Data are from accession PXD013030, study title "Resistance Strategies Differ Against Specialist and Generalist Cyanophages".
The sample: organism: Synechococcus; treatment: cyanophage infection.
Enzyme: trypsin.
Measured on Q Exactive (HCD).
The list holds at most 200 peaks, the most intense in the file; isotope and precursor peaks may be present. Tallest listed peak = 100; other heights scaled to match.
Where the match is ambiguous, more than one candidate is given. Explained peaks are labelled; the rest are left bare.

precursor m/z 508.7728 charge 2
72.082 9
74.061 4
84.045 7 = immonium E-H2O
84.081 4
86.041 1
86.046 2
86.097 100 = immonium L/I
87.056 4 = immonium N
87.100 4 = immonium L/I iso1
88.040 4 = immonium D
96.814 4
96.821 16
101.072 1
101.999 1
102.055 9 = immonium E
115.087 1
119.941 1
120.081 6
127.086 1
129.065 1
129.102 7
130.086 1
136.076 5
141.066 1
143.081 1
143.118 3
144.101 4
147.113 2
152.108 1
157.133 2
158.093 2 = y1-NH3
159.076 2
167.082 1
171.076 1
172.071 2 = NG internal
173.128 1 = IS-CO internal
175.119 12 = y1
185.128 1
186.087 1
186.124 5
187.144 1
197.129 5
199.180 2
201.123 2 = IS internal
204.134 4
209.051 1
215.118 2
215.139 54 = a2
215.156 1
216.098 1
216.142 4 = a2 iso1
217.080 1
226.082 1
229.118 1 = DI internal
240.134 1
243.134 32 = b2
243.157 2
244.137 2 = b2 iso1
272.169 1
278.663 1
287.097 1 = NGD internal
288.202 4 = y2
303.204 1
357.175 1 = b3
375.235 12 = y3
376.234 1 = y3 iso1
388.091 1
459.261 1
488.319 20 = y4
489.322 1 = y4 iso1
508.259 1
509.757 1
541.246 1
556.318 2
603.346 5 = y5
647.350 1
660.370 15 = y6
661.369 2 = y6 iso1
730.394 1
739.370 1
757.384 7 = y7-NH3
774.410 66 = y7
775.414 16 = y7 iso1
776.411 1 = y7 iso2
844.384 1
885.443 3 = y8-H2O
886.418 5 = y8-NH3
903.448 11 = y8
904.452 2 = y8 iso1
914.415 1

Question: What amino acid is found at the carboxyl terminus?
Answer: The residue is arginine (R).

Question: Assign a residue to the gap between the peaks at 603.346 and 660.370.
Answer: A difference of 57.024 is observed; it matches glycine (G), residue mass 57.021.

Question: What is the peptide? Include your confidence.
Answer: {"LENGDISLR": "very high"}

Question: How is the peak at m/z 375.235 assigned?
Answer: What appears at m/z 375.235 is y3, namely the last 3 residues (SLR), charge 1+.

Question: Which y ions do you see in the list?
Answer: y1, y2, y3, y4, y5, y6, y7 and y8.

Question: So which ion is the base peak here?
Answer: For m/z 86.097, the assignment is immonium L/I: the immonium ion of leucine or isoleucine.